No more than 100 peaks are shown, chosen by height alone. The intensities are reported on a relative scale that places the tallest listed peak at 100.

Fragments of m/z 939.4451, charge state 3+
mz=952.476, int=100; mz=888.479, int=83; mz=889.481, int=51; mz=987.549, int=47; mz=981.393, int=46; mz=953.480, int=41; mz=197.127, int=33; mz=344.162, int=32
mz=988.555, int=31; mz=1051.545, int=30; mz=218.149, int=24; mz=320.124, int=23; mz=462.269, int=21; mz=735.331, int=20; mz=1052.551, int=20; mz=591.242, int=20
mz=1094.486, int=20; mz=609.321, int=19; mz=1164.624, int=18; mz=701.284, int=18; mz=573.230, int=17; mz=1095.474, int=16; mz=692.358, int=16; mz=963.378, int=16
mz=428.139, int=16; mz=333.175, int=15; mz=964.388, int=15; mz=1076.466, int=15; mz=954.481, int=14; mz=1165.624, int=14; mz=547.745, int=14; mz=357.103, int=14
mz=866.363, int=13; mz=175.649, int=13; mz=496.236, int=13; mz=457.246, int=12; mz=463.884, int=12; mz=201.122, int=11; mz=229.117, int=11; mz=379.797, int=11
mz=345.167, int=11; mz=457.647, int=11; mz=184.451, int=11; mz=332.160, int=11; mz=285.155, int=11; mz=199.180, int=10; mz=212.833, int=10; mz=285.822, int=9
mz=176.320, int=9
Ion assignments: 197.13: internal-VP, 201.12: y2-17, 218.15: y2, 229.12: internal-DI, 320.12: internal-GFD, 333.18: y3, 344.16: internal-PVM[+15.9949], 345.17: internal-PVM[+15.9949]+i, 457.25: internal-PVM[+15.9949]L, 496.24: y4, 547.75: b10(2+), 573.23: b5-18, 591.24: b5, 609.32: y5, 692.36: y6-64, 701.28: b7-18, 735.33: internal-PVM[+15.9949]LYD, 866.36: b8, 888.48: y8-64, 889.48: y8-64+i, 952.48: y8, 953.48: y8+i, 954.48: y8+2i, 963.38: b9-18, 964.39: b9-18+i, 981.39: b9, 987.55: y9-64, 988.56: y9-64+i, 1051.55: y9, 1052.55: y9+i, 1076.47: b10-18, 1094.49: b10, 1164.62: y10, 1165.62: y10+i
Proposed sequence: EGM[+15.9949]KEAGFDIIDGDSAIVPVM[+15.9949]LYDAK
Match confidence: high
Chemical formula: C123H194N28O43S2 | Theoretical neutral mass: 2815.3296 Da | Bonds covered: 11 of 25 | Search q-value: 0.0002 | Protein: 2-amino-3-ketobutyrate coenzyme A ligase (kbl, A5FM40) | Protein positions: 311-336 | Organism: Flavobacterium johnsoniae | Precursor neutral mass: 2815.313 Da | Residues the ladder does not order: E1-E5, A6-F8, I11-A16, P19-M21, A25-K26

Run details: The sample analysed here came from Flavobacterium johnsoniae UW101. Sample conditions: strain: UW101; material: soluble fraction; extract: SDS-PAGE gel bands, trypsin digest. Protease: trypsin. MS instrument: Orbitrap Fusion Lumos.